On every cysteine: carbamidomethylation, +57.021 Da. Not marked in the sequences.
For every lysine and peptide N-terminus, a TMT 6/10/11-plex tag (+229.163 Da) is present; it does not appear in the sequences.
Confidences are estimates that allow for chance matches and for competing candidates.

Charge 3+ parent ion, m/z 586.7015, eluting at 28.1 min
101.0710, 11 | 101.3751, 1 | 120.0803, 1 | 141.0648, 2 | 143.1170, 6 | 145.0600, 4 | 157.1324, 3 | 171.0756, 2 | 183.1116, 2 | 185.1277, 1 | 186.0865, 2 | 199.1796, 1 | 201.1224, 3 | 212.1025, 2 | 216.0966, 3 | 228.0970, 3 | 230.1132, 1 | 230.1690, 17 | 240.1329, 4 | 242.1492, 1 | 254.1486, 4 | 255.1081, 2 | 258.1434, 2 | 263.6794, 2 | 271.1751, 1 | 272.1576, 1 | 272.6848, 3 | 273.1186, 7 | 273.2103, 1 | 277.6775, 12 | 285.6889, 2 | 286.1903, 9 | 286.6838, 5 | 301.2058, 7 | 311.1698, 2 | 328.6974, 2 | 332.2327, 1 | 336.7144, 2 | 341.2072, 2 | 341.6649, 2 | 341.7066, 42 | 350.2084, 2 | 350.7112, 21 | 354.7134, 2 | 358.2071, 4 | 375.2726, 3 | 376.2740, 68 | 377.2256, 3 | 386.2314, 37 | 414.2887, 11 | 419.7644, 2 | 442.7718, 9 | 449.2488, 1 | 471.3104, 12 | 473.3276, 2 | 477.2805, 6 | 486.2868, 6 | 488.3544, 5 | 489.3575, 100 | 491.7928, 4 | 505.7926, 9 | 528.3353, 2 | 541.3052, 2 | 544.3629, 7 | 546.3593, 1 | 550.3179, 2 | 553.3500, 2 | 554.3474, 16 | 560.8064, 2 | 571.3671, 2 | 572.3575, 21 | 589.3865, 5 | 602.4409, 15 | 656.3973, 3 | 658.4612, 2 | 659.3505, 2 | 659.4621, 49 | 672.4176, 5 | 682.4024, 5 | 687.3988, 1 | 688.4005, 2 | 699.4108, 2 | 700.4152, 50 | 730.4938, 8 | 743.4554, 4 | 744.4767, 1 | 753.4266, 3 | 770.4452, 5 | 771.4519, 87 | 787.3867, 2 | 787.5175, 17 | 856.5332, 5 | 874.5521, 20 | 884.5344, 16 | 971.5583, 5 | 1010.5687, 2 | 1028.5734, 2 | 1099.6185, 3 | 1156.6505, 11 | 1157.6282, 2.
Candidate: AIGTQALSGAGILK (confidence 99%)
Precursor mass error: +0.6 ppm; Share of listed intensity explained: 70%; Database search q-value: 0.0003; Protein match: Sorting nexin-1 (SNX1, A0A1L1S0C5); Location: 265-278; Neutral mass: 1757.083 Da; Residues whose order the peaks leave open: none
Fragment ions: 101.0710 [imm. Q], 145.0600 [int(SG)], 157.1324 [int(AL-CO)], 183.1116 [int(LS-H2O)], 185.1277 [int(AL)], 186.0865 [int(GAG)], 201.1224 [int(LS)], 212.1025 [int(TQ-H2O)], 216.0966 [int(SGA)], 230.1132 [int(TQ)], 230.1690 [intact tag], 240.1329 [int(LSG-H2O)], 242.1492 [int(AGI)], 254.1486 [int(IGT-H2O)], 258.1434 [int(LSG)], 272.1576 [int(IGT)], 273.1186 [int(SGAG)], 273.2103 [a1], 301.2058 [b1], 376.2740 [y1], 414.2887 [b2], 471.3104 [b3], 489.3575 [y2], 544.3629 [a4], 554.3474 [b4-H2O], 572.3575 [b4], 602.4409 [y3], 659.4621 [y4], 672.4176 [a5], 682.4024 [b5-H2O], 700.4152 [b5], 730.4938 [y5], 743.4554 [a6], 771.4519 [b6], 787.5175 [y6], 856.5332 [y7-H2O], 874.5521 [y7], 884.5344 [b7], 971.5583 [b8], 1010.5687 [b9-H2O], 1099.6185 [b10], 1156.6505 [b11]

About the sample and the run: Sample species: Gallus gallus. Cleaved with trypsin. Fragmentation by HCD; spectra measured on Q Exactive Plus.